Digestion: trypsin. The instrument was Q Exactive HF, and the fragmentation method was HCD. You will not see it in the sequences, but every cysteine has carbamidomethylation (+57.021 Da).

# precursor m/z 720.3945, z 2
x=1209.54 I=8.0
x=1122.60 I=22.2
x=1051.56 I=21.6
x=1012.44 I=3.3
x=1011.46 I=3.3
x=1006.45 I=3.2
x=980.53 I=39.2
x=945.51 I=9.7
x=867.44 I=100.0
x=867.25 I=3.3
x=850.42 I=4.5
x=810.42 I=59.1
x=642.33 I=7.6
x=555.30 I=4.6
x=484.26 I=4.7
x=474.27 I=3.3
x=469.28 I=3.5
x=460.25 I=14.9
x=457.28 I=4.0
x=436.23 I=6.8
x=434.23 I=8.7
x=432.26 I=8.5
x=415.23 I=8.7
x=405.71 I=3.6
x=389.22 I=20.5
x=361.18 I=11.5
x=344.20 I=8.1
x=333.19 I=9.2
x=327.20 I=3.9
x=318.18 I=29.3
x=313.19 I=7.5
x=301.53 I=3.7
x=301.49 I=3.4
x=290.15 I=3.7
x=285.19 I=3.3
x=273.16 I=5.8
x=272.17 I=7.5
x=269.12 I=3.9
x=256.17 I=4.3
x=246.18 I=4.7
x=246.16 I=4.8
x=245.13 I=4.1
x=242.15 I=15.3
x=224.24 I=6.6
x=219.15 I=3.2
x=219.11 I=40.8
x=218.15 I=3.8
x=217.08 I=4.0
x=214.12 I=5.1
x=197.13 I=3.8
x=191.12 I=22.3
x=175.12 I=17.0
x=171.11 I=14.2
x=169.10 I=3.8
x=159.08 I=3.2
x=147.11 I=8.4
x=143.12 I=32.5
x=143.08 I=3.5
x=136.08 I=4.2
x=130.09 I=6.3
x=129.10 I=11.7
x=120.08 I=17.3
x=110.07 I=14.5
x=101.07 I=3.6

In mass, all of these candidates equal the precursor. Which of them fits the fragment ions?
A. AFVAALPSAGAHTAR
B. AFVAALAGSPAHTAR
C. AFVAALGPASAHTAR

It's C: AFVAALGPASAHTAR. Matched b and y ions by option: 13 for A, 13 for B and 16 for C.

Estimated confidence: 99%
Peak identities: 175.12 = y1+, 246.16 = y2+, 484.26 = y4+, 555.30 = y5+, 642.33 = y6+, 810.42 = y8+, 405.71 = y8++, 867.44 = y9+, 434.23 = y9++, 980.53 = y10+, 1051.56 = y11+, 1122.60 = y12+, 219.11 = b2+, 318.18 = b3+, 389.22 = b4+, 460.25 = b5+, 850.42 = y9-NH3+, 191.12 = a2+, 432.26 = a5+, 143.08 = internal AA, 143.12 = internal VA-CO, 159.08 = internal AS, 169.10 = internal PA, 171.11 = internal VA, 242.15 = internal VAA, 256.17 = internal AAL, 313.19 = internal AALG, 110.07 = immonium H, 120.08 = immonium F